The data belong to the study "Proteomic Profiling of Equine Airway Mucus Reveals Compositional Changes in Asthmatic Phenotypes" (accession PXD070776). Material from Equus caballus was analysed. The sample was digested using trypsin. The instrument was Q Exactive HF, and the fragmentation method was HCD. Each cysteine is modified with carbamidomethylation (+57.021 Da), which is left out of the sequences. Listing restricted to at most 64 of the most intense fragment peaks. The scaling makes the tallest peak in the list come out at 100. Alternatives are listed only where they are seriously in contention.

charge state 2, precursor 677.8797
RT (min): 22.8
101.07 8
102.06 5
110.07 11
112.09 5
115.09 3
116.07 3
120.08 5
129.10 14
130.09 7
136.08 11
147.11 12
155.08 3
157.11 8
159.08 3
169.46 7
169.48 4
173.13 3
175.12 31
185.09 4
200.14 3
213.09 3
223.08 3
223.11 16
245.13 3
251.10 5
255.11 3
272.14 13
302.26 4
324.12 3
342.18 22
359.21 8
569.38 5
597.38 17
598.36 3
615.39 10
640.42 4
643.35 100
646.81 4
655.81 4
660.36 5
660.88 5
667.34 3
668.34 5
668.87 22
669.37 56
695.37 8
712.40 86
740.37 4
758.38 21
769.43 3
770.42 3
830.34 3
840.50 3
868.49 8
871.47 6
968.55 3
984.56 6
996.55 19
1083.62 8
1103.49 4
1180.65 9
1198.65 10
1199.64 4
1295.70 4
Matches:
* RDVLLN[Deamidated]GVQPSR (0.99)
Theoretical neutral mass: 1353.7365 Da; Bond coverage: 10 of 11; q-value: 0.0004; Source protein: Complement C3 (C3, A0A9L0RG95); Organism: Equus caballus; Order taken from the database: P10-S11
Peak identities: {"643.35": "y6", "712.40": "b6", "669.37": "precursor-17^2", "175.12": "y1", "668.87": "precursor-18^2", "342.18": "y3-17", "758.38": "y7", "996.55": "b9", "597.38": "b5", "272.14": "b2", "1198.65": "y11", "1180.65": "b11", "1083.62": "y10", "157.11": "y1-18", "101.07": "Imm-Q", "695.37": "b6-17", "359.21": "y3", "868.49": "b8", "984.56": "y9", "871.47": "y8", "569.38": "a5", "112.09": "Imm-R-17", "185.09": "internal PS", "740.37": "y7-18", "968.55": "a9", "245.13": "y2-17", "255.11": "b2-17", "769.43": "b7", "840.50": "a8"}